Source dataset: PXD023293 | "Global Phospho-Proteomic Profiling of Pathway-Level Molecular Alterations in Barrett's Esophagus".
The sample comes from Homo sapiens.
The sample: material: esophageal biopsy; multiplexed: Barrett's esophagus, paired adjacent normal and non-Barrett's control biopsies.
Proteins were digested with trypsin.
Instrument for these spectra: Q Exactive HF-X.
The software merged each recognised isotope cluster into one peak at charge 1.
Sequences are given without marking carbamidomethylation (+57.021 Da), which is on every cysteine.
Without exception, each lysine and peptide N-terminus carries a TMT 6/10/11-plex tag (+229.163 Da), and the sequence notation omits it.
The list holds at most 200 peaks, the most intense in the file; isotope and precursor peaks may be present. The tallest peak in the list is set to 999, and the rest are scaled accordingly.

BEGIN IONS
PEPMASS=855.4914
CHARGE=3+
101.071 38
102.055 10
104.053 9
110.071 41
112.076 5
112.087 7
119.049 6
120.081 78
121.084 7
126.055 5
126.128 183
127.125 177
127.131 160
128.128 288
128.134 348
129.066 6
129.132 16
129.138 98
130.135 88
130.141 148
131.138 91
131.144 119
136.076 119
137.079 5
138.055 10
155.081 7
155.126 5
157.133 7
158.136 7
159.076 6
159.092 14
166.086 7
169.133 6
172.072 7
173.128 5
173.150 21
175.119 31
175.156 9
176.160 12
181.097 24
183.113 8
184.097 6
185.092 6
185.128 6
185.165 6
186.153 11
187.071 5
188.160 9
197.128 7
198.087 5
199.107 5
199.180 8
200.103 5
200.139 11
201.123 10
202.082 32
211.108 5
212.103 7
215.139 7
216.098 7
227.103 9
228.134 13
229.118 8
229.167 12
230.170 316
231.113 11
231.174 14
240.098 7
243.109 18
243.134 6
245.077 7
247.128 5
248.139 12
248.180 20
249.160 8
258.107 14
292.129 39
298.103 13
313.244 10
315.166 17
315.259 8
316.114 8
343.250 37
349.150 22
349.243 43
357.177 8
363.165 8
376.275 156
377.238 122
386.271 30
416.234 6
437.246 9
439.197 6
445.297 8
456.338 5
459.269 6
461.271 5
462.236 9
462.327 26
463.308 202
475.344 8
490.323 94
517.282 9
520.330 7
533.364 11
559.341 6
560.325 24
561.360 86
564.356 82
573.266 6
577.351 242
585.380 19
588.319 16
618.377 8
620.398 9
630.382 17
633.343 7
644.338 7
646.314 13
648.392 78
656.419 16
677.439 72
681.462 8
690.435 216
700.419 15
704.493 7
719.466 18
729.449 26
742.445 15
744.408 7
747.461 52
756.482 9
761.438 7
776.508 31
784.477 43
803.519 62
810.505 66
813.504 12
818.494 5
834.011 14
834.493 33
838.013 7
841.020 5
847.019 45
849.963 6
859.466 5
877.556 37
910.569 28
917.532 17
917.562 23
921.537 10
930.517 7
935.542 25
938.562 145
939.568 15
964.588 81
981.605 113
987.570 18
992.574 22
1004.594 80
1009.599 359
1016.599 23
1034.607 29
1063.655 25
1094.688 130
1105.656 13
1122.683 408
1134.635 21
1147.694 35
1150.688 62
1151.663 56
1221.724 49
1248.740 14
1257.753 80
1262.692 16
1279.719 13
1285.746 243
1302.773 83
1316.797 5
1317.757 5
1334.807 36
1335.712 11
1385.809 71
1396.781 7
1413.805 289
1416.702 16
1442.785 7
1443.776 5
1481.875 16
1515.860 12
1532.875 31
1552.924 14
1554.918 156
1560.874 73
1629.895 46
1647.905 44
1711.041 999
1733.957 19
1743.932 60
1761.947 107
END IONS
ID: RPVVEQALYQFSNLLNSK
Estimated confidence: 99%
Formula: C111[13C]8H192N28[15N]2O32; Bond coverage: 15 of 17; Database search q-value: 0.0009; From protein: Plexin-B2 (PLXNB2, O15031); Taxon: Homo sapiens
Marked peaks:
ion	m/z
b8	1122.683
b7	1009.599
reporter	128.134
intact tag	230.170
b10	1413.805
reporter	128.128
b9	1285.746
y3	577.351
y4	690.435
y2	463.308
reporter	126.128
reporter	127.125
reporter	127.131
y1	376.275
reporter	130.141
b6	938.562
a8	1094.688
reporter	131.144
immonium Y	136.076
a7	981.605
b13	1761.947
reporter	129.138
reporter	131.138
reporter	130.135
y7	1004.594
a9	1257.753
immonium F	120.081
b11	1560.874
a10	1385.809
b5	810.505
y5	803.519
b13-H2O	1743.932
y8	1151.663
b12-H2O	1629.895
b12	1647.905
internal-YQ	292.129
immonium Q	101.071
internal-SN	202.082
a11	1532.875
b1	386.271
a6	910.569
y3-NH3	560.325
y6	917.562
b7-NH3	992.574
internal-FSN	349.150
y8-NH3	1134.635
a13	1733.957
y7-NH3	987.570
internal-SNL	315.166
y9-NH3	1262.692
reporter	129.132
b6 13C	939.568
intact tag 13C	231.174
internal-EQ	258.107
b8-NH3	1105.656
y9	1279.719
internal-NL	228.134
internal-NL-CO	200.139
internal-VE-CO	201.123
immonium E	102.055
b6-NH3	921.537
internal-FSNL	462.236
y2-H2O	445.297
internal-QFS	363.165
internal-VEQ	357.177
internal-VE	229.118
b4	681.462
internal-AL-CO	157.133
internal-PV	197.128
immonium R-NH3	112.087
y10	1442.785
internal-EQ-H2O	240.098
b10-NH3	1396.781
immonium F 13C	121.084
y3-H2O	559.341
internal-AL	185.128
internal-PV-CO	169.133
internal-YQF	439.197
immonium Y 13C	137.079
b6-NH3 2+	461.271
internal-QA	200.103
internal-VE-H2O	211.108
y10 13C	1443.776